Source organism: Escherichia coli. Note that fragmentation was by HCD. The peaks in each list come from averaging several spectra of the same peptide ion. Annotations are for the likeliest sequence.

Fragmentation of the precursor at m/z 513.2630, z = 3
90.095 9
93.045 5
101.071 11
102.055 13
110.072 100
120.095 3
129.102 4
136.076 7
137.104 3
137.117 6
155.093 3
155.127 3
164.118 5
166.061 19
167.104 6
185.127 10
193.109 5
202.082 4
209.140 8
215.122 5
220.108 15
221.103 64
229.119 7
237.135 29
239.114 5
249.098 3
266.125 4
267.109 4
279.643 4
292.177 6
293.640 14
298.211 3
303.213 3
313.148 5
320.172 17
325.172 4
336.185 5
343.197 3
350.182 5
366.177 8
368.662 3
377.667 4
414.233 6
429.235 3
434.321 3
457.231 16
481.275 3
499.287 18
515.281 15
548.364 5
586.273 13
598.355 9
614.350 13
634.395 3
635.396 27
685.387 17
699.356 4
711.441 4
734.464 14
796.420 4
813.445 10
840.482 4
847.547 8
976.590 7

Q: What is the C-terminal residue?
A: Arginine (R)

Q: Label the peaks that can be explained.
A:
110.072: H immonium
237.135: b2+
685.387: y7+
320.172: b3-H2O+
515.281: y5+
614.350: y6+
101.071: Q immonium
185.127: y1+
813.445: y8+
209.140: a2+
136.076: Y immonium
414.233: y4+
796.420: y8-NH3+
343.197: y3+

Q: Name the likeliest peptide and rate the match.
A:
  VHTSYHQAVTATGR[+10.0083] [0.99]